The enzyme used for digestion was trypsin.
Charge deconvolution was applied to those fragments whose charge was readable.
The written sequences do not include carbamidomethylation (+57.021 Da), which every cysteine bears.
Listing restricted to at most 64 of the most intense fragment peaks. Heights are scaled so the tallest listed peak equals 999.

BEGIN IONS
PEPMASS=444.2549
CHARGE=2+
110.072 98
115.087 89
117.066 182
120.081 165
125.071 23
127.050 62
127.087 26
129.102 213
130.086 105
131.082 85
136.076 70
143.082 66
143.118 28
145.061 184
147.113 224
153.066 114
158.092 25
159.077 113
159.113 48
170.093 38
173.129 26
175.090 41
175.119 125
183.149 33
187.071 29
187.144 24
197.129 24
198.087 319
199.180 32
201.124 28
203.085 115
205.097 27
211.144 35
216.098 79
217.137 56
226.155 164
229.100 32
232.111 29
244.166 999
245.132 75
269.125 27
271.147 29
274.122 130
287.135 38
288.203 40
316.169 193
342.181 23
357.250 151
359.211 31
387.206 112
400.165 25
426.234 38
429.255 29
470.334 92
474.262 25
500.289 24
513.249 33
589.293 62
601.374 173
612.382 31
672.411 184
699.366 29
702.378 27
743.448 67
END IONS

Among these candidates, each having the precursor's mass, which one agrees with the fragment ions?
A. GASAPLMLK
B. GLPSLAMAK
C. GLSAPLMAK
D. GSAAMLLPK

Candidate D, GSAAMLLPK.

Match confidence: 0.99
Fragment annotation: 147.113: y1 +K | 244.166: y2 +P | 357.250: y3 +L | 470.334: y4 +L | 601.374: y5 +M | 672.411: y6 +A | 743.448: y7 +A | 145.061: b2 +GS | 216.098: b3 +A | 287.135: b4 +A | 129.102: y1-H2O | 130.086: y1-NH3 | 226.155: y2-H2O | 127.050: b2-H2O | 198.087: b3-H2O | 269.125: b4-H2O | 400.165: b5-H2O | 513.249: b6-H2O | 117.066: a2 | 115.087: internal-AA-CO | 131.082: internal-SA-CO | 143.082: internal-AA | 159.077: internal-SA | 175.090: internal-AM-CO | 183.149: internal-LP-CO | 203.085: internal-AM | 211.144: internal-LP | 217.137: internal-ML-CO | 245.132: internal-ML | 274.122: internal-AAM | 316.169: internal-AML | 387.206: internal-AAML | 429.255: internal-AMLL